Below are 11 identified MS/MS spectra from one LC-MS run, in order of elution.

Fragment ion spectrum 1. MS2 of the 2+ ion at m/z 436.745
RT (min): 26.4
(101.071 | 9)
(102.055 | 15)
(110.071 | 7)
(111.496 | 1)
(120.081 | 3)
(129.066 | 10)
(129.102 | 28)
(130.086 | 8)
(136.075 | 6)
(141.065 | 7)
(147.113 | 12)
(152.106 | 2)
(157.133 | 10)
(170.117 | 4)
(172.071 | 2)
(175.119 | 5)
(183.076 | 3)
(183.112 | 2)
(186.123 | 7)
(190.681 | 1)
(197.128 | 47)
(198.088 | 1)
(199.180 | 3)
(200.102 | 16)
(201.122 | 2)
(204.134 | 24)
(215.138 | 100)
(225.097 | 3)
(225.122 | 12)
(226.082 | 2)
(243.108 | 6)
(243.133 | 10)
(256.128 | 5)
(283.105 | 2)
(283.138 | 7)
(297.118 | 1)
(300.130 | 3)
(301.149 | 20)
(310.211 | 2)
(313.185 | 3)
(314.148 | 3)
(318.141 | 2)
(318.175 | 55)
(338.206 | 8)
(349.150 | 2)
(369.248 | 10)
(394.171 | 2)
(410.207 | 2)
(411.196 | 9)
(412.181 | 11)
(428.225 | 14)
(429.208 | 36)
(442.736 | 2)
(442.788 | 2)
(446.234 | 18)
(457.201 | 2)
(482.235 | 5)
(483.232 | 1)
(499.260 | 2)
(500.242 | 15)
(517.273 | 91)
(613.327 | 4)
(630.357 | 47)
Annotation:
147.11: y1+ +K
204.13: y2+ +G
318.18: y3+ +N
446.23: y4+ +Q
517.27: y5+ +A
630.36: y6+ +L
243.13: b2+ +EL
129.10: y1-H2O+
130.09: y1-NH3+
186.12: y2-H2O+
301.15: y3-NH3+
428.23: y4-H2O+
429.21: y4-NH3+
500.24: y5-NH3+
613.33: y6-NH3+
225.12: b2-H2O+
338.21: b3-H2O+
102.06: a1+
215.14: a2+
172.07: internal NG
200.10: internal AQ
243.11: internal QN
300.13: internal QNG
313.19: internal LAQ
314.15: internal AQN
101.07: immonium Q
ID: ELLAQNGK 99%
Share of listed intensity explained: 75% | Measured neutral mass: 871.475 Da

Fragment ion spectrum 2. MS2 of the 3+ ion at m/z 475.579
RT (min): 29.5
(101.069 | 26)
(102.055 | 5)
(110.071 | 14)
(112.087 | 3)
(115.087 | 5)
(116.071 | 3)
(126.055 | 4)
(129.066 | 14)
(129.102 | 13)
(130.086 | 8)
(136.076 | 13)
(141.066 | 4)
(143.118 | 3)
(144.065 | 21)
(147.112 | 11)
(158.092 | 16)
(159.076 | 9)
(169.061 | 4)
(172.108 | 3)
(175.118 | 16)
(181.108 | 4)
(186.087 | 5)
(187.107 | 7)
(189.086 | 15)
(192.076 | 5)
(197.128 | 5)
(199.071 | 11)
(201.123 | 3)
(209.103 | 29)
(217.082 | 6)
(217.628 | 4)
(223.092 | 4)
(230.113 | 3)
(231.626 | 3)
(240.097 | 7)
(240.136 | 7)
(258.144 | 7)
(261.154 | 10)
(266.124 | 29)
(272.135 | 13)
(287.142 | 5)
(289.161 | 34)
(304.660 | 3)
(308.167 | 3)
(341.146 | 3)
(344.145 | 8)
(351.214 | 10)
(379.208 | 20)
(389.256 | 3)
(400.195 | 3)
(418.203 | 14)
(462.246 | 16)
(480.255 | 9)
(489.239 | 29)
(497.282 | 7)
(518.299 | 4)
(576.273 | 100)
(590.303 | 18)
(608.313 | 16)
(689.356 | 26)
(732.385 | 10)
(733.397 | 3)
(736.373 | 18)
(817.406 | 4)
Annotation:
175.12: y1+ +R
289.16: y3+ +GG
418.20: y4+ +E
489.24: y5+ +A
576.27: y6+ +S
689.36: y7+ +L
209.10: b2+ +AH
266.12: b3+ +G
379.21: b4+ +I
480.26: b5+ +T
608.31: b6+ +Q
304.66: b6++
736.37: b7+ +Q
158.09: y1-NH3+
272.14: y3-NH3+
400.20: y4-H2O+
462.25: b5-H2O+
231.63: b5-H2O++
590.30: b6-H2O+
181.11: a2+
351.21: a4+
141.07: internal SA-H2O
159.08: internal SA
201.12: internal LS
230.11: internal TQ
101.07: immonium Q
102.06: immonium E
110.07: immonium H
112.09: immonium R-NH3
ID: AHGITQQLSAEGGR 99%
Share of listed intensity explained: 67% | Measured neutral mass: 1423.715 Da

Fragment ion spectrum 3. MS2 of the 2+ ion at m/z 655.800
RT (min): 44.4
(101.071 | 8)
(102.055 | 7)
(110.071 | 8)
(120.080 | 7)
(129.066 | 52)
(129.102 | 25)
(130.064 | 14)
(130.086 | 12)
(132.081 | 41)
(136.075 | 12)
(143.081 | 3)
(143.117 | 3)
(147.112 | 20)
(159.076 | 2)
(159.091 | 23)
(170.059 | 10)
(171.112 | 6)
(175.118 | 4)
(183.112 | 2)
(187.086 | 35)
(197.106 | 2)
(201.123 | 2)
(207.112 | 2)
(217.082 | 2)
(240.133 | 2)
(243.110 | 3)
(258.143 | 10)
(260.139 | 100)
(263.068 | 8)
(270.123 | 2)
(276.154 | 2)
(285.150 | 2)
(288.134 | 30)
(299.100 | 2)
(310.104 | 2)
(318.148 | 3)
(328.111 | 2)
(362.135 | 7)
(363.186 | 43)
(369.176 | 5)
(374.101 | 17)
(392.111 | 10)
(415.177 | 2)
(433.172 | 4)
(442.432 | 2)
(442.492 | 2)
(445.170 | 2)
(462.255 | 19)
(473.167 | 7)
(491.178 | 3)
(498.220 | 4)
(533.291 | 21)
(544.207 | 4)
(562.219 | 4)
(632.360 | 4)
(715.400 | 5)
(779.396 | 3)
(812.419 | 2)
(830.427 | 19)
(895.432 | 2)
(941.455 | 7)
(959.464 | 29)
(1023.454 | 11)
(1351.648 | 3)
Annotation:
147.11: y1+ +K
276.15: y2+ +E
363.19: y3+ +S
462.26: y4+ +V
533.29: y5+ +A
632.36: y6+ +V
779.40: y7+ +M(+15.99)
1023.45: y9+ +ED
288.13: b2+ +TW
129.10: y1-H2O+
130.09: y1-NH3+
258.14: y2-H2O+
715.40: y7-CH4SO+
830.43: y8-CH4SO+
959.46: y9-CH4SO+
270.12: b2-H2O+
260.14: a2+
143.12: internal VA-CO
171.11: internal VA
217.08: internal SE
263.07: internal DM(+15.99)
318.15: internal M(+15.99)VA
362.14: internal DM(+15.99)V
374.10: internal EDM(+15.99)-H2O
392.11: internal EDM(+15.99)
433.17: internal DM(+15.99)VA
491.18: internal EDM(+15.99)V
102.06: immonium E
159.09: immonium W
ID: TWEDM(+15.99)VAVSEK 99%
Share of listed intensity explained: 63% | Measured neutral mass: 1309.585 Da

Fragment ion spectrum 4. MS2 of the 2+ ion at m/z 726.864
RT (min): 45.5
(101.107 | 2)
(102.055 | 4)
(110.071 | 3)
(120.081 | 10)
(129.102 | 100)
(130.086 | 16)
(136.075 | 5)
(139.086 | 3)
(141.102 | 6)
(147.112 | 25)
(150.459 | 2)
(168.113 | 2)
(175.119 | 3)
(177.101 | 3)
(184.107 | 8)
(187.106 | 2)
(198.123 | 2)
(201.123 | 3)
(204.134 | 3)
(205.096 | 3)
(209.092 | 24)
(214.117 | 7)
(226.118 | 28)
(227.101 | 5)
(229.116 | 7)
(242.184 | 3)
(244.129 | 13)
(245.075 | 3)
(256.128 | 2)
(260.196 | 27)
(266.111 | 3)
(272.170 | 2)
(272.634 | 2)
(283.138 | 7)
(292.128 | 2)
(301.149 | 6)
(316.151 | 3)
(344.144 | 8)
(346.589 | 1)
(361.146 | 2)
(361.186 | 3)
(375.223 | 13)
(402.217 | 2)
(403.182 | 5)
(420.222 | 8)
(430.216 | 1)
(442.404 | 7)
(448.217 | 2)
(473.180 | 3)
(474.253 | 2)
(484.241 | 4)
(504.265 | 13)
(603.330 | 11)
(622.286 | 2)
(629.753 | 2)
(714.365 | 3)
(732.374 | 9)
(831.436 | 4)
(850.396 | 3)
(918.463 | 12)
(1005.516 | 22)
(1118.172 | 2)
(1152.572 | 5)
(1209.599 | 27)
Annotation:
147.11: y1+ +K
260.20: y2+ +L
375.22: y3+ +D
504.27: y4+ +E
603.33: y5+ +V
732.37: y6+ +E
831.44: y7+ +V
918.46: y8+ +S
1005.52: y9+ +S
1152.57: y10+ +F
1209.60: y11+ +G
244.13: b2+ +DK
301.15: b3+ +G
448.22: b4+ +F
622.29: b6+ +SS
850.40: b8+ +VE
129.10: y1-H2O+
130.09: y1-NH3+
242.18: y2-H2O+
714.37: y6-H2O+
226.12: b2-H2O+
227.10: b2-NH3+
283.14: b3-H2O+
430.22: b4-H2O+
420.22: a4+
177.10: internal GF-CO
187.11: internal SV
201.12: internal VE-CO
205.10: internal GF
229.12: internal VE
245.08: internal ED
292.13: internal GFS
316.15: internal SVE
344.14: internal VED
403.18: internal SSVE
101.11: immonium K
102.06: immonium E
120.08: immonium F
ID: DKGFSSVEVEDLK 99%
Share of listed intensity explained: 80% | Measured neutral mass: 1451.713 Da

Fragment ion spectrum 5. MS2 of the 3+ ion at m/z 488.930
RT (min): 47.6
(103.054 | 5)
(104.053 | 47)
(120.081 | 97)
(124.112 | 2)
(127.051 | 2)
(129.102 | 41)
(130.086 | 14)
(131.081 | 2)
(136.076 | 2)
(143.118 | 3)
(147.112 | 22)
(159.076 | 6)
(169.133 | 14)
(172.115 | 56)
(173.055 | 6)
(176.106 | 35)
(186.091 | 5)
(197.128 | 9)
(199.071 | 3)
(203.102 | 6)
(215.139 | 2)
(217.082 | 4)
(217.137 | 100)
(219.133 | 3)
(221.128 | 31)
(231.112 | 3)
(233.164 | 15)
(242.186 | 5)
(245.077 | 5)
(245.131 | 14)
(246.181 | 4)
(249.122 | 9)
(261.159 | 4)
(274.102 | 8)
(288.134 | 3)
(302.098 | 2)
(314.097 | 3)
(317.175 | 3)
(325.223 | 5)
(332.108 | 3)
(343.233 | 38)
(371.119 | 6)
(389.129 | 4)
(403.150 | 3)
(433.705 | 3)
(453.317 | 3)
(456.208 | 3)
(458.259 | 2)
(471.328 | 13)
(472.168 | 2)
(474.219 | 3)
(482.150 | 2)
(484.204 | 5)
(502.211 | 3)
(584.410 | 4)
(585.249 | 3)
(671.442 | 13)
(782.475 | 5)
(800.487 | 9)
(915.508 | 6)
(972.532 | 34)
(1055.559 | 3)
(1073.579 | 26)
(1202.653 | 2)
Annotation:
147.11: y1+ +K
246.18: y2+ +V
343.23: y3+ +P
471.33: y4+ +K
584.41: y5+ +L
671.44: y6+ +S
800.49: y7+ +E
915.51: y8+ +D
458.26: y8++
972.53: y9+ +G
1073.58: y10+ +T
245.13: b2+ +ML
129.10: y1-H2O+
130.09: y1-NH3+
325.22: y3-H2O+
453.32: y4-H2O+
782.48: y7-H2O+
217.14: a2+
131.08: internal TG-CO
159.08: internal TG
169.13: internal PV-CO
173.06: internal GD
197.13: internal PV
199.07: internal ES-H2O
217.08: internal ES
221.13: internal FT-CO
231.11: internal FT-H2O
233.16: internal LF-CO
242.19: internal LK
245.08: internal DE
249.12: internal FT
261.16: internal LF
274.10: internal TGD
302.10: internal GDE
314.10: internal DES-H2O
332.11: internal DES
389.13: internal GDES
104.05: immonium M
120.08: immonium F
ID: MLFTGDESLKPVK 99%
Share of listed intensity explained: 79% | Measured neutral mass: 1463.768 Da

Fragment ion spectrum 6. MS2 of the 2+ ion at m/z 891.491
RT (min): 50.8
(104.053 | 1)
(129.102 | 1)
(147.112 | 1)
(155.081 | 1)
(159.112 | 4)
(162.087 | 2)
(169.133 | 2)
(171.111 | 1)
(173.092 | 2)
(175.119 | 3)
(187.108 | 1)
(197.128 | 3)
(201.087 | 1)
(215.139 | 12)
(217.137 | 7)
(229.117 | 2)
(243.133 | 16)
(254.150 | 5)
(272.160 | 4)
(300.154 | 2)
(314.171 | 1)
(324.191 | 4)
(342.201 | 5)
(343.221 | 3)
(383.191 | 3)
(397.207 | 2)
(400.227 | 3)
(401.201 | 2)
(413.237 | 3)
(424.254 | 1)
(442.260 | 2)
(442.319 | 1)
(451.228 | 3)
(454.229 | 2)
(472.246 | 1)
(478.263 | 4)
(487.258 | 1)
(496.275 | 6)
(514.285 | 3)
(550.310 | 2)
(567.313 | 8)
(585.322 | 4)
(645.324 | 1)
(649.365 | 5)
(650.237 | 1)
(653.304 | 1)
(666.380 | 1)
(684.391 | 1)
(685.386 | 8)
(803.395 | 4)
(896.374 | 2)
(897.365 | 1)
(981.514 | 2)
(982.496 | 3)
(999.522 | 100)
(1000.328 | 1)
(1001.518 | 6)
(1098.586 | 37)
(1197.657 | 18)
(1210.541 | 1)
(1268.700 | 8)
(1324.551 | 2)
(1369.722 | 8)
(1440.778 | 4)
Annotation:
175.12: y1+ +R
400.23: y4+ +GPA
487.26: y5+ +S
645.32: y7+ +GT
803.40: y9+ +GT
999.52: y11+ +PV
1098.59: y12+ +V
1197.66: y13+ +V
1268.70: y14+ +A
1369.72: y15+ +T
1440.78: y16+ +A
243.13: b2+ +EI
342.20: b3+ +V
413.24: b4+ +A
514.29: b5+ +T
585.32: b6+ +A
684.39: b7+ +V
981.51: y11-H2O+
982.50: y11-NH3+
324.19: b3-H2O+
496.28: b5-H2O+
567.31: b6-H2O+
666.38: b7-H2O+
215.14: a2+
155.08: internal GP
169.13: internal VP-CO
171.11: internal VA
173.09: internal AT
197.13: internal VP
254.15: internal PVG
272.16: internal VAT
ID: EIVATAVVPVGTGTSGPAR 99%
Share of listed intensity explained: 78% | Measured neutral mass: 1780.967 Da

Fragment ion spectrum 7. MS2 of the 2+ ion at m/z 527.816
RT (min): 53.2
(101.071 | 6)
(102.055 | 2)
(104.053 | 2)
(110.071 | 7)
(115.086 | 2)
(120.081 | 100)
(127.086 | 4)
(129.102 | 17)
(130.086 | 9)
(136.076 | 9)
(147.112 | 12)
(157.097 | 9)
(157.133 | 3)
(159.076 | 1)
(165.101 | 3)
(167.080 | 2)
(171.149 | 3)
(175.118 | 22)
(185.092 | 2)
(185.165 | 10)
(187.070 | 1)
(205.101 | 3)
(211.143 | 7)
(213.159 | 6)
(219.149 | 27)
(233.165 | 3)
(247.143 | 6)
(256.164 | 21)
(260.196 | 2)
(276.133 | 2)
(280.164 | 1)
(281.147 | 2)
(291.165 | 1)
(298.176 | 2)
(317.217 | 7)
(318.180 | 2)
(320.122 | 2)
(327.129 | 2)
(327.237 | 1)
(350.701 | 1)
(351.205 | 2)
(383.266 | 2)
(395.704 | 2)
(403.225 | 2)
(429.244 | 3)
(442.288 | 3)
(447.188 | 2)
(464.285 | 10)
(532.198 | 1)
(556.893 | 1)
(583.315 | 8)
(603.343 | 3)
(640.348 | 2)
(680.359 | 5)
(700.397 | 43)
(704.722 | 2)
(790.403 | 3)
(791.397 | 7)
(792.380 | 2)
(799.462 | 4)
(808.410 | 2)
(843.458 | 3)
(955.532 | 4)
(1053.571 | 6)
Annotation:
175.12: y1+ +R
403.23: y3+ +ID
603.34: y5+ +SL
700.40: y6+ +P
350.70: y6++
799.46: y7+ +V
157.10: b2+ +VG
256.16: b3+ +V
129.10: a2+
280.16: internal PSL-H2O
298.18: internal PSL
ID: VGVVPSLIDR 99%
Share of listed intensity explained: 28% | Measured neutral mass: 1053.617 Da

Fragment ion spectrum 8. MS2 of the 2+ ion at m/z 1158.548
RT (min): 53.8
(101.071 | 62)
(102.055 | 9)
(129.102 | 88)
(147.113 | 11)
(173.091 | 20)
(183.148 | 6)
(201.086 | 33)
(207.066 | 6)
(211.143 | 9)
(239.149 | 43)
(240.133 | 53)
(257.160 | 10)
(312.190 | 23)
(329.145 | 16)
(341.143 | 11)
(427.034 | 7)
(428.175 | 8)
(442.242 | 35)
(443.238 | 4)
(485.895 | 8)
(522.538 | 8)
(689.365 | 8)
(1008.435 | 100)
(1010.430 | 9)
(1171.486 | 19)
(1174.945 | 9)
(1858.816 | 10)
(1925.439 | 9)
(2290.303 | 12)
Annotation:
147.11: y1+ +K
1008.44: y9+
1171.49: y10+ +Y
201.09: b2+ +AE
329.15: b3+ +Q
129.10: y1-H2O+
173.09: a2+
312.19: internal PLT
341.14: internal PNE
428.18: internal PNES
689.37: internal PLTMVF
101.07: immonium Q
102.06: immonium E
ID: AEQKPLTMVFYPNESSESMK 90%
Share of listed intensity explained: 63% | Measured neutral mass: 2315.081 Da

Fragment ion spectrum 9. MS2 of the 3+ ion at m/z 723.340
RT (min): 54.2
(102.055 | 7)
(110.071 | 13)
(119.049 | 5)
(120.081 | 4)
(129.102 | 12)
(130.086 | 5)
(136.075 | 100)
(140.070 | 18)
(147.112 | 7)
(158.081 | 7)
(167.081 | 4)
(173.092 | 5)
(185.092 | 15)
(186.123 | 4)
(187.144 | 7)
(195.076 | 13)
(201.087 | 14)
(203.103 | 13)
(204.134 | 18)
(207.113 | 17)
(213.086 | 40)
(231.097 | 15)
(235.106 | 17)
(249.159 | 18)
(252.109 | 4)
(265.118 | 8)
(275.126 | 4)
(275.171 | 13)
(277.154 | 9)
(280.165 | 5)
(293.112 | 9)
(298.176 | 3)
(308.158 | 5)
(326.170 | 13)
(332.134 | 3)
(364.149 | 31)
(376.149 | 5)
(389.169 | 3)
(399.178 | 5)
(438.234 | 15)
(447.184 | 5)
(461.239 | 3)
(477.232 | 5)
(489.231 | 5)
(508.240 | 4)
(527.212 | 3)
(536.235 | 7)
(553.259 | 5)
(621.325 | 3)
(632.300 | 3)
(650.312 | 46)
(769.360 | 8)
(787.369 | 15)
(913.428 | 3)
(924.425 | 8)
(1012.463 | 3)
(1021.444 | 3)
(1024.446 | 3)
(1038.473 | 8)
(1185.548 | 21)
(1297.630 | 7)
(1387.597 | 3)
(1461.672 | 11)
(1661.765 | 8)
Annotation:
147.11: y1+ +K
204.13: y2+ +G
275.17: y3+ +A
438.23: y4+ +Y
553.26: y5+ +D
650.31: y6+ +P
787.37: y7+ +H
924.43: y8+ +H
1038.47: y9+ +N
1185.55: y10+ +F
1661.77: y14+
231.10: b2+ +ET
129.10: y1-H2O+
130.09: y1-NH3+
186.12: y2-H2O+
536.24: y5-NH3+
632.30: y6-H2O+
769.36: y7-H2O+
1021.44: y9-NH3+
213.09: b2-H2O+
326.17: b3-H2O+
489.23: b4-H2O+
102.06: a1+
203.10: a2+
173.09: internal AE-CO
201.09: internal AE
207.11: internal YA-CO
235.11: internal YA
249.16: internal IY-CO
252.11: internal NH
265.12: internal EY-CO
275.13: internal HH
277.15: internal IY
293.11: internal EY
364.15: internal YAE
376.15: internal PDY
389.17: internal NHH
399.18: internal FNH
447.18: internal PDYA
477.23: internal IYAE
527.21: internal YAEY
110.07: immonium H
120.08: immonium F
136.08: immonium Y
ID: ETIYAEYIFNHHPDYAGK 99%
Share of listed intensity explained: 82% | Measured neutral mass: 2166.998 Da

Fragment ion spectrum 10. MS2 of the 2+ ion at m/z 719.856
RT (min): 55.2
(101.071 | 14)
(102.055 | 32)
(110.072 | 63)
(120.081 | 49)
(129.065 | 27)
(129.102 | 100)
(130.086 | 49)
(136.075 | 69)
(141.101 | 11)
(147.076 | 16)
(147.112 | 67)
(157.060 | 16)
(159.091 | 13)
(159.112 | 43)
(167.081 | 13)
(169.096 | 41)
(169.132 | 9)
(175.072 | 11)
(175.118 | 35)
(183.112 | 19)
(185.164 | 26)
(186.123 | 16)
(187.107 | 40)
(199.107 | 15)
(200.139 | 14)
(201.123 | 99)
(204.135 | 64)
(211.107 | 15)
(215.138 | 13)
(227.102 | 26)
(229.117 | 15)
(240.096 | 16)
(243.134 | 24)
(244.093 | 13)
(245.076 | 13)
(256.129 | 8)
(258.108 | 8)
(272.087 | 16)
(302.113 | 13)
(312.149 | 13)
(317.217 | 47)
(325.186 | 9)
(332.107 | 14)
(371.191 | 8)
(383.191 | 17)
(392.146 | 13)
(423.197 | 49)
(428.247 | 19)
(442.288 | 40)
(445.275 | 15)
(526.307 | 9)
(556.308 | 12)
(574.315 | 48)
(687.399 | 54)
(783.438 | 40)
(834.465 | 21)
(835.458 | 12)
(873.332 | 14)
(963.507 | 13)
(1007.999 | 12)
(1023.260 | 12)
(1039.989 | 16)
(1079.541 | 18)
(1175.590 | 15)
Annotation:
147.11: y1+ +K
204.14: y2+ +G
317.22: y3+ +L
445.28: y4+ +Q
574.32: y5+ +E
687.40: y6+ +I
834.47: y7+ +F
963.51: y8+ +E
187.11: b2+ +VS
129.10: y1-H2O+
130.09: y1-NH3+
186.12: y2-H2O+
428.25: y4-NH3+
556.31: y5-H2O+
169.10: b2-H2O+
256.13: b3-H2O+
159.11: a2+
332.11: internal SDE
371.19: internal IEQ
392.15: internal DEF
101.07: immonium Q
102.06: immonium E
120.08: immonium F
ID: VSSSDEFIEQLGK 99%
Share of listed intensity explained: 47% | Measured neutral mass: 1437.697 Da

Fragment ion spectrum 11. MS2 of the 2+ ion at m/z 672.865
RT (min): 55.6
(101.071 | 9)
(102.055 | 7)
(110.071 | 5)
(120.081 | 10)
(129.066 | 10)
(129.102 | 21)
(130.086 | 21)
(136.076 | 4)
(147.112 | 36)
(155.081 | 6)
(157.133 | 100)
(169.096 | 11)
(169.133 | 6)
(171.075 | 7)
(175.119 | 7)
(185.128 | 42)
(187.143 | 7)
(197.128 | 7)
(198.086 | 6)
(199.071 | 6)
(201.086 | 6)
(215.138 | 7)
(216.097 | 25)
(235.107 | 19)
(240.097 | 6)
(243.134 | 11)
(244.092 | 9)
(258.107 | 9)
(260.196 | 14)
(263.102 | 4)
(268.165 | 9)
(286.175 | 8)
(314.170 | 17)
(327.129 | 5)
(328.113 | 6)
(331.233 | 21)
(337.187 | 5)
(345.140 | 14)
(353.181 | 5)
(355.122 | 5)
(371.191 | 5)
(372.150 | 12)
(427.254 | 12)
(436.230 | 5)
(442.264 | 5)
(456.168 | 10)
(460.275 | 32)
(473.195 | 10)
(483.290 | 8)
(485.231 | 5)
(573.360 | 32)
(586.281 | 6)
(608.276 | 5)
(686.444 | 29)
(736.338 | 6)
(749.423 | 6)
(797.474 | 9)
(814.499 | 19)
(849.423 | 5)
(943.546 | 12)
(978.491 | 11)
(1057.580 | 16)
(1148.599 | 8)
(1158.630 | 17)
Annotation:
175.12: y1+ +R
749.42: y6+
978.49: y8+ +ND
1148.60: y10+ +AV
197.13: b2+ +VP
268.17: b3+ +A
169.13: a2+
101.07: immonium Q
120.08: immonium F
ID: VPAVNDFSLQVR 90%
Share of listed intensity explained: 9% | Measured neutral mass: 1343.715 Da

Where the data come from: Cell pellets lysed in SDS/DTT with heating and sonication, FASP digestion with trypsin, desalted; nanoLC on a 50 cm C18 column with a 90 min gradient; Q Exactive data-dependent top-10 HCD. Conditions of this sample: material: cell pellet. Proteolytic enzyme: trypsin. The data come from Q Exactive.